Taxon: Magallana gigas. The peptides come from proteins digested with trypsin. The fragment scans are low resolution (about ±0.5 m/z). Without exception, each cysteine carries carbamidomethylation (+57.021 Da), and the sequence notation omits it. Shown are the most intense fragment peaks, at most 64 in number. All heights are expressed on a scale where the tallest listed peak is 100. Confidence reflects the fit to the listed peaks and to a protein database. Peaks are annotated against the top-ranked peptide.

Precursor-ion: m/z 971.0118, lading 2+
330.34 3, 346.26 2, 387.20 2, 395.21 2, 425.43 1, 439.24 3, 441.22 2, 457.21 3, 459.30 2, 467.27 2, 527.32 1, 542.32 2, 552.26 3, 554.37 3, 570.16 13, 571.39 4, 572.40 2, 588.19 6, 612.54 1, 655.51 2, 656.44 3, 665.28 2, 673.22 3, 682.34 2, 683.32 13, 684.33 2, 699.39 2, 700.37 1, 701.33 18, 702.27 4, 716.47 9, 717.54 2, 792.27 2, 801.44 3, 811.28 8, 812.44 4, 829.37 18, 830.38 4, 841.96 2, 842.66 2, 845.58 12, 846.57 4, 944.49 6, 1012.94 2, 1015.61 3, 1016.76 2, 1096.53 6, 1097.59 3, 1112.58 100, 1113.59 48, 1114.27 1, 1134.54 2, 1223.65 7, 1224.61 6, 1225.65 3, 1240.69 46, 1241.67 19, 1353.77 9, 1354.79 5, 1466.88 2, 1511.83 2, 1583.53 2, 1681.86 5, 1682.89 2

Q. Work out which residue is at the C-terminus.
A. Lysine, K.

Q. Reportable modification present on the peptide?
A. No, none to report.

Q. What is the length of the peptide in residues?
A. 18 amino acid residues.

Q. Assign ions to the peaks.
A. 457.21 = b4-18 | 570.16 = b5-18 | 588.19 = b5 | 673.22 = a6 | 683.32 = b6-18 | 684.33 = b6-18 iso1 | 701.33 = b6 | 702.27 = b6 iso1 | 716.47 = y7 | 717.54 = y7 iso1 | 801.44 = a7 | 811.28 = b7-18 | 829.37 = b7 | 830.38 = b7 iso1 | 845.58 = y8 | 846.57 = y8 iso1 | 944.49 = y9 | 1015.61 = y10 | 1016.76 = y10 iso1 | 1096.53 = b10 | 1097.59 = b10 iso1 | 1112.58 = y11 | 1113.59 = y11 iso1 | 1223.65 = y12-17 | 1224.61 = y12-17 iso1 | 1240.69 = y12 | 1241.67 = y12 iso1 | 1353.77 = y13 | 1354.79 = y13 iso1 | 1681.86 = b16

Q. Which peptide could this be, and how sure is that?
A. EESELIQPAVEGTQAVLK (prob. 0.99)

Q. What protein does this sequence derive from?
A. EF-hand domain-containing protein (A0A8W8IG65), residues 320 to 337; the same sequence is also encoded elsewhere (other genes: 4).

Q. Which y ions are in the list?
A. y7, y8, y9, y10, y11, y12 and y13.